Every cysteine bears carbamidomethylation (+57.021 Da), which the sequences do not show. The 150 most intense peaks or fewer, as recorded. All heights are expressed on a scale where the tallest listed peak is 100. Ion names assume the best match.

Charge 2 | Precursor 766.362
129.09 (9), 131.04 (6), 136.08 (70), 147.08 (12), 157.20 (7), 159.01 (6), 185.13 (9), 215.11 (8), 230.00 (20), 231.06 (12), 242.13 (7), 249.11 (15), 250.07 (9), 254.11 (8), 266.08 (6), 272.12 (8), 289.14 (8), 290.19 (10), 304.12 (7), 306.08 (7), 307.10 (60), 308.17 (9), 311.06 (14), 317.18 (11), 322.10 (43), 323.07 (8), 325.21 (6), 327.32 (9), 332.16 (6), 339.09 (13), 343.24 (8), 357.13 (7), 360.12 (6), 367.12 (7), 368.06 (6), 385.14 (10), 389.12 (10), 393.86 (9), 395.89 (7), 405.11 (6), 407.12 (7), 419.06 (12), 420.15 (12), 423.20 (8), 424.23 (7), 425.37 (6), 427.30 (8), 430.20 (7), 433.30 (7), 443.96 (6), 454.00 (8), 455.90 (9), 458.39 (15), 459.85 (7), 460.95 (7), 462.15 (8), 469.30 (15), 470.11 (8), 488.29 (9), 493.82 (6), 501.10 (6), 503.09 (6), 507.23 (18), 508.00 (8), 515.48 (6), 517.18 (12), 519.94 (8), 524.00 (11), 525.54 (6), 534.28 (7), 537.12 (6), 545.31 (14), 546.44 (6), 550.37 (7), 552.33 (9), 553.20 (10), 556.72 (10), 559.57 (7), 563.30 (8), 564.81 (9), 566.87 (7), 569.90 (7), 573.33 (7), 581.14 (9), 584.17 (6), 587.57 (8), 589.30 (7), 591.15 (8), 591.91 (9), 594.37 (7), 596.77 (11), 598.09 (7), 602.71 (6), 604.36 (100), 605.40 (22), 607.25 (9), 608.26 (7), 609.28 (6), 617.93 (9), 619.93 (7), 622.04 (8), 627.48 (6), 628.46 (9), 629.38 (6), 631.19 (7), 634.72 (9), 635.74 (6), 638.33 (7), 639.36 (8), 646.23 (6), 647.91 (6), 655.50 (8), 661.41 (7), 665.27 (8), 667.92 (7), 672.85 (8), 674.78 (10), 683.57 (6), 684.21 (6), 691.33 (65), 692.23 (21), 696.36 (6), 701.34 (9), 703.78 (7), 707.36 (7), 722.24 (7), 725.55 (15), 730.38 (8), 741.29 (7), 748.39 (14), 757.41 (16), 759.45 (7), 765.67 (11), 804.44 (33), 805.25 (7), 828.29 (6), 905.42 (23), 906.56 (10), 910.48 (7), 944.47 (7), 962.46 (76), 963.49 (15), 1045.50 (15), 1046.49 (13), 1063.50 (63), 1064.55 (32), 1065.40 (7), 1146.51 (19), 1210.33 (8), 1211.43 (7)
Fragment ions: 147.08 [y1], 307.10 [y2], 420.15 [y3], 507.23 [y4], 604.36 [y5], 691.33 [y6], 804.44 [y7], 905.42 [y8], 962.46 [y9], 1063.50 [y10], 159.01 [b2], 322.10 [b3], 129.09 [y1-H2O], 289.14 [y2-H2O], 944.47 [y9-H2O], 1045.50 [y10-H2O], 304.12 [b3-H2O], 131.04 [a2], 757.41 [precursor-H2O^2], 136.08 [immonium Y], 605.40 [y5 13C], 692.23 [y6 13C], 805.25 [y7 13C], 906.56 [y8 13C], 963.49 [y9 13C], 1064.55 [y10 13C]
Sequence: TGYM(+15.99)TGTISPSICK
How sure: very high, 99%
Next best: nothing close
Modifications: oxidation on M4 | Formula: C64H106N16O23S2 | Bonds covered: 12 of 13 | Protein's organism: Solanum lycopersicum | Observed mass: 1530.709 Da | Order taken from the database: T1-G2

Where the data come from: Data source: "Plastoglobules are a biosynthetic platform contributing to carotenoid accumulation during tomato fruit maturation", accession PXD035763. Sample organism: Solanum lycopersicum. Experimental condition: strain: Micro-Tom; material: fruit plastoglobules. Proteolysis: trypsin. Instrument for these spectra: Orbitrap Exploris 480. Fragment m/z values are accurate only to about 0.5.